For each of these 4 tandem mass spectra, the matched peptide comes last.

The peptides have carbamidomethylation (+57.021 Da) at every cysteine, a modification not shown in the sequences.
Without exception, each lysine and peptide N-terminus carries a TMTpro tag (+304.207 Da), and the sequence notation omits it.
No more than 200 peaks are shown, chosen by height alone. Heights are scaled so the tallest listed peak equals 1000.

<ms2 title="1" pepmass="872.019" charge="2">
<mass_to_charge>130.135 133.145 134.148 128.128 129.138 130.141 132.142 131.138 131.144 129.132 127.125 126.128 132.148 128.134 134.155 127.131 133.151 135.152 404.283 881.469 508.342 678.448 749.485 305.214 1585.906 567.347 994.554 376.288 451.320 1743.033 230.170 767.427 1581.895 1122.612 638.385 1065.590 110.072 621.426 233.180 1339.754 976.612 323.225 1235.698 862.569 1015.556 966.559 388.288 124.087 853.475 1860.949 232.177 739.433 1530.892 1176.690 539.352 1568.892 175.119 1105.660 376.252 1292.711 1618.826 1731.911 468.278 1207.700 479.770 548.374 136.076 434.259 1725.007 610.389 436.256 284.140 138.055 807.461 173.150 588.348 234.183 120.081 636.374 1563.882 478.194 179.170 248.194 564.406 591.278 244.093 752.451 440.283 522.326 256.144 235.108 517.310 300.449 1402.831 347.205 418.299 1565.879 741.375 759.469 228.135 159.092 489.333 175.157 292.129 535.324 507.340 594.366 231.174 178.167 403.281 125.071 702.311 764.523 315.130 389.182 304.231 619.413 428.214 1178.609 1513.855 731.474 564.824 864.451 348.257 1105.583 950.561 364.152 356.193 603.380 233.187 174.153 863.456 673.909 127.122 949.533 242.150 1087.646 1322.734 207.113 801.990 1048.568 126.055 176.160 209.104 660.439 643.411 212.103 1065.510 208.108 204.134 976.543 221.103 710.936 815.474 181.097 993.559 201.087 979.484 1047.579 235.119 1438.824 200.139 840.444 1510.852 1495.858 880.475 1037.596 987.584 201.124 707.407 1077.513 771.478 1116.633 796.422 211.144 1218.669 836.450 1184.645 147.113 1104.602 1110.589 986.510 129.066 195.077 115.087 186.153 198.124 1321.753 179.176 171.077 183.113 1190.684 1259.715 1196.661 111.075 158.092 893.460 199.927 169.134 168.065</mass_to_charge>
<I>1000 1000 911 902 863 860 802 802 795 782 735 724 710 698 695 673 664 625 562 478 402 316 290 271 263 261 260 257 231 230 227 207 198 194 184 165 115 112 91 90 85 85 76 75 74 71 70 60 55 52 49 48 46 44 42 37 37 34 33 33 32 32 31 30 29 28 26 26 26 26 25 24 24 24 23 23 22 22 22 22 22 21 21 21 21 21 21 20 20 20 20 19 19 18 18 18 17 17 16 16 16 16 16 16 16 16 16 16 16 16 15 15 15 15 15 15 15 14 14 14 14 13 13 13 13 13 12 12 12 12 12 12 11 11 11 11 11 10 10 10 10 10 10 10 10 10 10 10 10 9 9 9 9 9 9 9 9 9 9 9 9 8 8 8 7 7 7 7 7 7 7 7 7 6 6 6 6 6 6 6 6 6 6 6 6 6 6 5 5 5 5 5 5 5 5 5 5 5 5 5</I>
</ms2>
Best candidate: VYAENIAGIGK
Confidence: 0.99
Modified residues: only the fixed ones | Elemental formula: C67[13C]14H133N15[15N]4O22 | Calculated monoisotopic mass: 1742.0224 Da | Protein's organism: Homo sapiens | Observed mass: 1742.023 Da
Marked peaks:
  130.135 tag reporter
  133.145 tag reporter
  134.148 tag reporter
  128.128 tag reporter
  129.138 tag reporter
  130.141 tag reporter
  132.142 tag reporter
  131.138 tag reporter
  131.144 tag reporter
  129.132 tag reporter
  127.125 tag reporter
  126.128 tag reporter
  132.148 tag reporter
  128.134 tag reporter
  134.155 tag reporter
  127.131 tag reporter
  133.151 tag reporter
  135.152 tag reporter
  404.283 b1
  881.469 b5
  508.342 y2
  678.448 y4
  749.485 y5
  305.214 whole tag
  567.347 b2
  994.554 b6
  376.288 a1
  451.320 y1
  1743.033 parent
  767.427 b4
  1122.612 b8
  638.385 b3
  1065.590 b7
  621.426 y3
  1339.754 y10
  976.612 y7
  1235.698 b9
  862.569 y6
  966.559 a6
  853.475 a5
  739.433 a4
  1176.690 y9
  539.352 a2
  1105.660 y8
  1292.711 b10
  1207.700 a9
  136.076 imm(Y)
  610.389 a3
  478.194 int YAEN
  244.093 int EN
  235.108 int YA
  228.135 int NI
  315.130 int AEN
  428.214 int AENI
  864.451 b5-NH3
  1105.583 b8-NH3
  364.152 int YAE
  356.193 int NIAG
  863.456 b5-H2O
  127.122 tag reporter
  242.150 int IAG
  1087.646 y8-H2O
  1322.734 y10-NH3
  207.113 int YA-CO
  1048.568 b7-NH3
  660.439 y4-H2O
  976.543 b6-H2O
  201.087 int AE
  1047.579 b7-H2O
  200.139 int NI-CO
  1037.596 a7
  1218.669 b9-NH3
  1104.602 b8-H2O
  129.066 int AG
  1321.753 y10-H2O

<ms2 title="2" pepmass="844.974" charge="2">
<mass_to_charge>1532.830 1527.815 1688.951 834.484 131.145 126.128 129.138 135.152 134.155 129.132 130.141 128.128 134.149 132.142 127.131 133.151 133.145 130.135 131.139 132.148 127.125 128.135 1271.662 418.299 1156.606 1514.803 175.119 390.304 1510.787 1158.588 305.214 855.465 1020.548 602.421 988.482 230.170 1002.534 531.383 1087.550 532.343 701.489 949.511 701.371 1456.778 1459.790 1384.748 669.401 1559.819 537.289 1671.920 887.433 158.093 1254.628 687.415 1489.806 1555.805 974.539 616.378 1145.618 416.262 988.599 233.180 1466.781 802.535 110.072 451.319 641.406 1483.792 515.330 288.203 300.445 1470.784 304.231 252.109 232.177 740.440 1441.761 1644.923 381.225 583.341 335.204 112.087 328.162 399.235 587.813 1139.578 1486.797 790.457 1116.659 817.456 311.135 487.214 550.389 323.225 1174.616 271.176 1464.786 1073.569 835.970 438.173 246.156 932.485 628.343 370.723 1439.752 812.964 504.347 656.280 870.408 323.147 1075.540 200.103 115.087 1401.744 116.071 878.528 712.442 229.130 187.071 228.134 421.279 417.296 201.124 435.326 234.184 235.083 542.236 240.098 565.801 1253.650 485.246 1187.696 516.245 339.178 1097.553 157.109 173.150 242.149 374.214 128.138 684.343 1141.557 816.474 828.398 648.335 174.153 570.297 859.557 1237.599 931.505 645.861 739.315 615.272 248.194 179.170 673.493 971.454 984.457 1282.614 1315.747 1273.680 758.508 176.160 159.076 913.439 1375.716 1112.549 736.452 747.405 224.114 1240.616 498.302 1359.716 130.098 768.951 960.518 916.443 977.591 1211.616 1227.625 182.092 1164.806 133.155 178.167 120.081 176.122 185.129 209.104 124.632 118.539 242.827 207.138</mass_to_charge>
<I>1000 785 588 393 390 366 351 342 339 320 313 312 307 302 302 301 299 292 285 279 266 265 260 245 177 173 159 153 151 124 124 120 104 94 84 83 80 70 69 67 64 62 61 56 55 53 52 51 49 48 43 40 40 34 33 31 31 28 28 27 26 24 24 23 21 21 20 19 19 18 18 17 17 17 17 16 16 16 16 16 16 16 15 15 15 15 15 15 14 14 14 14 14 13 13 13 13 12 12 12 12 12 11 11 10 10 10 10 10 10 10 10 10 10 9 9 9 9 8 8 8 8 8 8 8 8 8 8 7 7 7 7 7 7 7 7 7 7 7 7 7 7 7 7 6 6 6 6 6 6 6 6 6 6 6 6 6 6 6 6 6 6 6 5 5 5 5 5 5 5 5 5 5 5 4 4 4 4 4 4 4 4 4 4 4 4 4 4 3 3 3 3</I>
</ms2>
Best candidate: INHADFATVQLR
Confidence: 0.99
Modified residues: only the fixed ones | Elemental formula: C69[13C]7H122N20[15N]2O21 | Calculated monoisotopic mass: 1687.9330 Da | Protein's organism: Homo sapiens | Observed mass: 1687.933 Da
Marked peaks:
  1688.951 parent
  834.484 y7
  131.145 tag reporter
  126.128 tag reporter
  129.138 tag reporter
  135.152 tag reporter
  134.155 tag reporter
  129.132 tag reporter
  130.141 tag reporter
  128.128 tag reporter
  134.149 tag reporter
  132.142 tag reporter
  127.131 tag reporter
  133.151 tag reporter
  133.145 tag reporter
  130.135 tag reporter
  131.139 tag reporter
  132.148 tag reporter
  127.125 tag reporter
  128.135 tag reporter
  1271.662 y11
  418.299 b1
  1156.606 b8-H2O
  175.119 y1
  390.304 a1
  305.214 whole tag
  855.465 b5
  1020.548 y9
  1002.534 b6
  532.343 b2
  949.511 y8
  701.371 b10 2+
  669.401 b3
  537.289 b7 2+
  158.093 y1-NH3
  1254.628 y11-NH3
  687.415 y6
  974.539 a6
  616.378 y5
  416.262 y3
  110.072 imm(H)
  641.406 a3
  515.330 y4
  288.203 y2
  740.440 b4
  335.204 y6-H2O 2+
  112.087 imm(R-NH3)
  399.235 y3-NH3
  587.813 b8 2+
  817.456 y7-NH3
  1174.616 b8
  271.176 y2-NH3
  1073.569 b7
  835.970 parent-H2O 2+
  438.173 int NHAD
  932.485 y8-NH3
  628.343 b9-H2O 2+
  504.347 a2
  323.147 int NHA
  1401.744 b10
  712.442 a4
  1253.650 y11-H2O
  157.109 y1-H2O
  128.138 tag reporter
  816.474 y7-H2O
  570.297 y10-H2O 2+
  931.505 y8-H2O
  1273.680 b9
  498.302 y4-NH3
  133.155 tag reporter
  120.081 imm(F)
  176.122 y1 13C

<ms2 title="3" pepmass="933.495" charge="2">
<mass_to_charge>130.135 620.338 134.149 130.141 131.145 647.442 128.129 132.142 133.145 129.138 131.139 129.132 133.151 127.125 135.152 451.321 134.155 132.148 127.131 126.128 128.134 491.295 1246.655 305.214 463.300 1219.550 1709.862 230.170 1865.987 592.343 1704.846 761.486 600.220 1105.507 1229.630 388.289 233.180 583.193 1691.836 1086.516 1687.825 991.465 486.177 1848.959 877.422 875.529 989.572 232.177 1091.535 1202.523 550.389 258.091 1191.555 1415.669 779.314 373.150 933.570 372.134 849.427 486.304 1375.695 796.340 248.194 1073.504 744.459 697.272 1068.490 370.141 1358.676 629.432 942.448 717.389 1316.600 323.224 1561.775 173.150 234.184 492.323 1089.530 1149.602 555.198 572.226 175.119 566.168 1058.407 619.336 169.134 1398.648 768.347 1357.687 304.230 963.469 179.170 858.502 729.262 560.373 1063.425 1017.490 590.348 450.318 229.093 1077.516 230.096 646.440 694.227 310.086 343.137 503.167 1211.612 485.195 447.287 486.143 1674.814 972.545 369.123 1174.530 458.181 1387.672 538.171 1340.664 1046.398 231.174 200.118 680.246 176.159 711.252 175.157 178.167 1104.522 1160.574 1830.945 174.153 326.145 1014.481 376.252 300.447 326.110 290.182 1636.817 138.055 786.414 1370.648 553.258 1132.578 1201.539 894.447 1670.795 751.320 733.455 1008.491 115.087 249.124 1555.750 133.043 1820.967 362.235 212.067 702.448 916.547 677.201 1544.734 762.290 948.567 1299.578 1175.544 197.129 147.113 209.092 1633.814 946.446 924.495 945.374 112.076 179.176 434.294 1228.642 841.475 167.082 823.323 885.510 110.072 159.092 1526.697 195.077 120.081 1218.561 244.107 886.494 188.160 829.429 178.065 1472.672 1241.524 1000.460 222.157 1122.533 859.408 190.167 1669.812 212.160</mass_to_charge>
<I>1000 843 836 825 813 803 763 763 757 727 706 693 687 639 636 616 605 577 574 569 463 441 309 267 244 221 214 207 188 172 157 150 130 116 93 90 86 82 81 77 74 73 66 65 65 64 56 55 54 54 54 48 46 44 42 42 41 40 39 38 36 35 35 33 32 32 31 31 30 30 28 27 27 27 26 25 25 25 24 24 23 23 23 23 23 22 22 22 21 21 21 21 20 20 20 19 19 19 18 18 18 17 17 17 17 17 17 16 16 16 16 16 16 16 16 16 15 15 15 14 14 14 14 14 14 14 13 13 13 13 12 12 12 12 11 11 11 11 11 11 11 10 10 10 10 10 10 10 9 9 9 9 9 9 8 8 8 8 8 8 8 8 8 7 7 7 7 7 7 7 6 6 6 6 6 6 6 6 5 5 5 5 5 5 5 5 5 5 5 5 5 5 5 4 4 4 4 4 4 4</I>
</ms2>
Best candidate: WEPCNNNPVK
Confidence: 0.99
Modified residues: only the fixed ones | Elemental formula: C70[13C]14H130N18[15N]4O23S | Calculated monoisotopic mass: 1864.9751 Da | Protein's organism: Homo sapiens | Observed mass: 1864.975 Da
Marked peaks:
  130.135 tag reporter
  620.338 b2
  134.149 tag reporter
  130.141 tag reporter
  131.145 tag reporter
  647.442 y3
  128.129 tag reporter
  132.142 tag reporter
  133.145 tag reporter
  129.138 tag reporter
  131.139 tag reporter
  129.132 tag reporter
  133.151 tag reporter
  127.125 tag reporter
  135.152 tag reporter
  451.321 y1
  134.155 tag reporter
  132.148 tag reporter
  127.131 tag reporter
  126.128 tag reporter
  128.134 tag reporter
  491.295 b1
  1246.655 y8
  305.214 whole tag
  463.300 a1
  1219.550 b7
  1865.987 parent
  592.343 a2
  761.486 y4
  600.220 int PCNNN
  1105.507 b6
  1229.630 y8-NH3
  991.465 b5
  486.177 int PCNN
  877.422 b4
  875.529 y5
  989.572 y6
  1202.523 b7-NH3
  550.389 y2
  258.091 int PC
  1191.555 a7
  1415.669 b9
  372.134 int PCN
  849.427 a4
  1375.695 y9
  744.459 y4-NH3
  697.272 int PCNNNP
  1358.676 y9-NH3
  629.432 y3-H2O
  717.389 b3
  1316.600 b8
  1149.602 y7
  169.134 int PV-CO
  1398.648 b9-NH3
  1357.687 y9-H2O
  963.469 a5
  858.502 y5-NH3
  229.093 int NN
  1077.516 a6
  230.096 int PC-CO
  343.137 int NNN
  503.167 int CNNN
  972.545 y6-NH3
  1387.672 a9
  326.145 int NNP
  1132.578 y7-NH3
  1201.539 b7-H2O
  133.043 imm(C(cam))
  1299.578 b8-NH3
  197.129 int PV
  924.495 parent-H2O 2+
  434.294 y1-NH3
  159.092 imm(W)
  859.408 b4-H2O

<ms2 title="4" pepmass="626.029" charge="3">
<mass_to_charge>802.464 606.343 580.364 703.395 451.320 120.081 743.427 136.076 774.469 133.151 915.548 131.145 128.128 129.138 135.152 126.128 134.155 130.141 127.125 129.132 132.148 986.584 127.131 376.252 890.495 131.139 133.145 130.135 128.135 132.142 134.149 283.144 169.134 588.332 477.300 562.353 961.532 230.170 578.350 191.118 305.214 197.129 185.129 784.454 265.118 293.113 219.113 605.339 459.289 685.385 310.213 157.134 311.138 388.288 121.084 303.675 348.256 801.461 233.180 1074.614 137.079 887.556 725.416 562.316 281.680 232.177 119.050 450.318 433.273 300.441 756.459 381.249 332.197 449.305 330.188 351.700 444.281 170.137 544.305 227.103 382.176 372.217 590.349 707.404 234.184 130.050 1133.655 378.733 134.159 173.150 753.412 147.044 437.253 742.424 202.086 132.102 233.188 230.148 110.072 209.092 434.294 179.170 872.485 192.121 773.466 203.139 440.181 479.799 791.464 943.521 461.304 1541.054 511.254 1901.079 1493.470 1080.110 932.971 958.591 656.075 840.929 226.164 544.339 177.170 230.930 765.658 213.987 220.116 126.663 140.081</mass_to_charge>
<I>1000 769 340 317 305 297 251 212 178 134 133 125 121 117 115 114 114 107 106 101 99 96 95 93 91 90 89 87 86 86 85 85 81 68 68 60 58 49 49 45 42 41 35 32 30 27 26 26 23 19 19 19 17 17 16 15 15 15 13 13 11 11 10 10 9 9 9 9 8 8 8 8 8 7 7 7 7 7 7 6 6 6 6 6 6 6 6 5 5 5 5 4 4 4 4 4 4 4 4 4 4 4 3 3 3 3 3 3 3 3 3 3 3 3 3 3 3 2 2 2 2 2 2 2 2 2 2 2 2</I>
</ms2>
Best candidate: ATEPVIAFYEK
Confidence: 0.99
Modified residues: only the fixed ones | Elemental formula: C76[13C]14H140N14[15N]4O24 | Calculated monoisotopic mass: 1875.0639 Da | Protein's organism: Homo sapiens | Observed mass: 1875.065 Da
Marked peaks:
  802.464 b5
  606.343 b3
  580.364 y2
  703.395 b4
  451.320 y1
  120.081 imm(F)
  743.427 y3
  136.076 imm(Y)
  774.469 a5
  133.151 tag reporter
  915.548 b6
  131.145 tag reporter
  128.128 tag reporter
  129.138 tag reporter
  135.152 tag reporter
  126.128 tag reporter
  134.155 tag reporter
  130.141 tag reporter
  127.125 tag reporter
  129.132 tag reporter
  132.148 tag reporter
  986.584 b7
  127.131 tag reporter
  376.252 b1
  890.495 y4
  131.139 tag reporter
  133.145 tag reporter
  130.135 tag reporter
  128.135 tag reporter
  132.142 tag reporter
  134.149 tag reporter
  283.144 int FY-CO
  169.134 int PV-CO
  588.332 b3-H2O
  477.300 b2
  562.353 y2-H2O
  961.532 y5
  578.350 a3
  191.118 int AF-CO
  305.214 whole tag
  197.129 int PV
  185.129 int IA
  784.454 b5-H2O
  265.118 int YE-CO
  293.113 int YE
  219.113 int AF
  459.289 b2-H2O
  685.385 b4-H2O
  310.213 int PVI
  157.134 int IA-CO
  311.138 int FY
  121.084 imm(F) 13C
  348.256 a1
  1074.614 y6
  137.079 imm(Y) 13C
  887.556 a6
  725.416 y3-H2O
  281.680 y2-H2O 2+
  381.249 int PVIA
  332.197 int IAF
  449.305 a2
  170.137 int PV-CO 13C
  227.103 int EP
  382.176 int AFY
  372.217 y3 2+
  1133.655 b8
  134.159 tag reporter
  209.092 int EP-H2O
  434.294 y1-NH3
  872.485 y4-H2O
  192.121 int AF-CO 13C
  440.181 int FYE
  943.521 y5-H2O
  958.591 a7
  226.164 y1 2+
  220.116 int AF 13C

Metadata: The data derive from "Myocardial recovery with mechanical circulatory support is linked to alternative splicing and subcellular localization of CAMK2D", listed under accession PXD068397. The analysed material came from Homo sapiens. Proteins were subjected to digestion with trypsin. Tandem mass spectra were obtained on Q Exactive HF-X. Charge deconvolution was applied to those fragments whose charge was readable.